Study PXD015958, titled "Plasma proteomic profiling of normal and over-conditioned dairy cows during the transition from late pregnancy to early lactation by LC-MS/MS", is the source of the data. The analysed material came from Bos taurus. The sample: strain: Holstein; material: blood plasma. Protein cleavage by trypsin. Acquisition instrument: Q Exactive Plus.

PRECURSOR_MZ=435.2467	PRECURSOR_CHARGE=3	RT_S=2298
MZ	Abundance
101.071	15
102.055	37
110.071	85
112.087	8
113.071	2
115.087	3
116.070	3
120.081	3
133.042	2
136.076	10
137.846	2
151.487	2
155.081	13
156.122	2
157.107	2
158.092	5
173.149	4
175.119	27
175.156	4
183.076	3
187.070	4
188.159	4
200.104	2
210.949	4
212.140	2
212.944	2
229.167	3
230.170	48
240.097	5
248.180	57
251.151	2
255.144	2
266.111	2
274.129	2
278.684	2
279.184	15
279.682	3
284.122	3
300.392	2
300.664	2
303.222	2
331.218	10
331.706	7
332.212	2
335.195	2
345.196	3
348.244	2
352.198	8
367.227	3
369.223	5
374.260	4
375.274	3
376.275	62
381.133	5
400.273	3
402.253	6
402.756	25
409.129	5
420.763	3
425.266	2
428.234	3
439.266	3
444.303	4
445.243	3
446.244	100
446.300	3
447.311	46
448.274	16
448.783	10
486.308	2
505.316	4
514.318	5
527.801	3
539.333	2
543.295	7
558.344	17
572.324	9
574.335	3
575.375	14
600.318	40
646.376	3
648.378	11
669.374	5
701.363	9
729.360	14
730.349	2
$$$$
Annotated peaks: Q immonium 101.071, E immonium 102.055, cleaved tag 230.170, int(PGE-H2O) 266.111, int(PGE) 284.122, a1 303.222, b1 331.218, y1 376.275, b2-H2O 428.234, b2 446.244, y2 447.311, b3 543.295, y3-NH3 558.344, a4 572.324, y3 575.375, b4 600.318, a5 701.363, b5 729.360
Top candidate: (+229.16)-TDPGEQAK(+229.16)
Match confidence: 0.99
Formula: C50[13C]8H96N12[15N]2O19
Calculated mass: 1302.7185 Da
Precursor error: -0.2 ppm
Share of listed intensity explained: 49%
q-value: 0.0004
Protein's organism: Bos taurus
Residues the ladder does not order: none